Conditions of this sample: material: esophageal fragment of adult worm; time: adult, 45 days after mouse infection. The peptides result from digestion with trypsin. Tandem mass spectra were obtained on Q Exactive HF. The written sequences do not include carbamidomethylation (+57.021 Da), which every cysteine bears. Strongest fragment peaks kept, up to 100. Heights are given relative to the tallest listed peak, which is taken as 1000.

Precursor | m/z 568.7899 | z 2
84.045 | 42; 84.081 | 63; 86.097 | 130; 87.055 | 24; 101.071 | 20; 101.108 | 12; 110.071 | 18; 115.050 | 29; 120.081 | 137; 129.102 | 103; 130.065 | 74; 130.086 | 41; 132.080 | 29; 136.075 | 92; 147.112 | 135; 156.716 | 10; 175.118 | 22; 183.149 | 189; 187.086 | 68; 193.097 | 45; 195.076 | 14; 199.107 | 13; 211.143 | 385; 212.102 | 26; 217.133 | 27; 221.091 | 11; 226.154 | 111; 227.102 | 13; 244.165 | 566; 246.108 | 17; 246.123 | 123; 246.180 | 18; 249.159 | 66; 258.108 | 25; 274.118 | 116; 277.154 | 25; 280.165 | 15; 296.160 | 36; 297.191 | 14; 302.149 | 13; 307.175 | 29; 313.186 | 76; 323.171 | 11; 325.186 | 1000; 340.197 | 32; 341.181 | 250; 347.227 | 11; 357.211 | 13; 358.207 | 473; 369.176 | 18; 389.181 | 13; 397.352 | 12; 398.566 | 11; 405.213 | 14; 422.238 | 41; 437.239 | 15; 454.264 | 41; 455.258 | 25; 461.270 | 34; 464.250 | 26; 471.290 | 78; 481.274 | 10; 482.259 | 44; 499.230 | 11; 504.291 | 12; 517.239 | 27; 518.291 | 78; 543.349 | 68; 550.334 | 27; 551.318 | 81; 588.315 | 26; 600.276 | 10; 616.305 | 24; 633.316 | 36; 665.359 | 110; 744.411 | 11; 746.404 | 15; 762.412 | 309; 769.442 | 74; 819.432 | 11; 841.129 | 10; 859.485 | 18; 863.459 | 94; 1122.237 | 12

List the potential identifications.
#1 SWTPFGSQVK - 0.99

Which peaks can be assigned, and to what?
762.412 = y7; 120.081 = immonium F; 147.112 = y1; 246.123 = a2; 274.118 = b2; 665.359 = y6; 129.102 = y1-H2O; 863.459 = y8; 518.291 = y5; 84.081 = immonium K-NH3; 84.045 = immonium Q-NH3; 130.086 = y1-NH3; 461.270 = y4; 101.071 = immonium Q; 246.180 = y2; 357.211 = y3-NH3; 101.108 = immonium K